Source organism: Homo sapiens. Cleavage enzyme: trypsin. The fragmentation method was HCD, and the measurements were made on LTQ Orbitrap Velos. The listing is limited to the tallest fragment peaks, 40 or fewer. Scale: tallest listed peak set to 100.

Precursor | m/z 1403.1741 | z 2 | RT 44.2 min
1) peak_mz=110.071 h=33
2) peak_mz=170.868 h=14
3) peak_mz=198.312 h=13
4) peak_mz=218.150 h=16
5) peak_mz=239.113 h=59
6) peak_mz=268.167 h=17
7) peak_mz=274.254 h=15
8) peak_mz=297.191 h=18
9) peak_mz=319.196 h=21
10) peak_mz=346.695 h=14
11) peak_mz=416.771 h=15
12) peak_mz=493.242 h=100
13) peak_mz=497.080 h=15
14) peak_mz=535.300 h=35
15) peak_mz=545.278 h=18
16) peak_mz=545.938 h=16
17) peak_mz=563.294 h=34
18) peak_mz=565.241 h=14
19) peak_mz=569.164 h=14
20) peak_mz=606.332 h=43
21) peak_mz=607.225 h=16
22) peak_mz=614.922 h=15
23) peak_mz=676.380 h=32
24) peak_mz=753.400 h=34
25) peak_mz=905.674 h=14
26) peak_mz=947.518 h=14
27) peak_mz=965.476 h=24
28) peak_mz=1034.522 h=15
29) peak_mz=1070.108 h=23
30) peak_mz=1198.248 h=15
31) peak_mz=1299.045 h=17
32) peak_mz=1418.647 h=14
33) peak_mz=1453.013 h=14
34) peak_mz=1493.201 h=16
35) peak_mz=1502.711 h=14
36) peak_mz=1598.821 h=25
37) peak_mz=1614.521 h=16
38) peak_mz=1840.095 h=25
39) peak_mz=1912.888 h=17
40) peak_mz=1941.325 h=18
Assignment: HTGPGILSMANAGPNTNGSQFFIC[+71.0371]TAK - possible
Precursor neutral mass: 2804.334 Da
Fragment annotation:
1) peak_mz=110.071 h=33 ion=Imm-H
2) peak_mz=170.868 h=14 ion=n/a
3) peak_mz=198.312 h=13 ion=n/a
4) peak_mz=218.150 h=16 ion=y2
5) peak_mz=239.113 h=59 ion=b2
6) peak_mz=268.167 h=17 ion=internal PGI
7) peak_mz=274.254 h=15 ion=n/a
8) peak_mz=297.191 h=18 ion=n/a
9) peak_mz=319.196 h=21 ion=y3
10) peak_mz=346.695 h=14 ion=n/a
11) peak_mz=416.771 h=15 ion=n/a
12) peak_mz=493.242 h=100 ion=y4
13) peak_mz=497.080 h=15 ion=n/a
14) peak_mz=535.300 h=35 ion=a6
15) peak_mz=545.278 h=18 ion=b6-H2O
16) peak_mz=545.938 h=16 ion=n/a
17) peak_mz=563.294 h=34 ion=b6
18) peak_mz=565.241 h=14 ion=n/a
19) peak_mz=569.164 h=14 ion=n/a
20) peak_mz=606.332 h=43 ion=y5
21) peak_mz=607.225 h=16 ion=n/a
22) peak_mz=614.922 h=15 ion=n/a
23) peak_mz=676.380 h=32 ion=b7
24) peak_mz=753.400 h=34 ion=y6
25) peak_mz=905.674 h=14 ion=n/a
26) peak_mz=947.518 h=14 ion=n/a
27) peak_mz=965.476 h=24 ion=b10
28) peak_mz=1034.522 h=15 ion=n/a
29) peak_mz=1070.108 h=23 ion=n/a
30) peak_mz=1198.248 h=15 ion=n/a
31) peak_mz=1299.045 h=17 ion=n/a
32) peak_mz=1418.647 h=14 ion=n/a
33) peak_mz=1453.013 h=14 ion=n/a
34) peak_mz=1493.201 h=16 ion=n/a
35) peak_mz=1502.711 h=14 ion=b16-NH3
36) peak_mz=1598.821 h=25 ion=n/a
37) peak_mz=1614.521 h=16 ion=n/a
38) peak_mz=1840.095 h=25 ion=n/a
39) peak_mz=1912.888 h=17 ion=n/a
40) peak_mz=1941.325 h=18 ion=n/a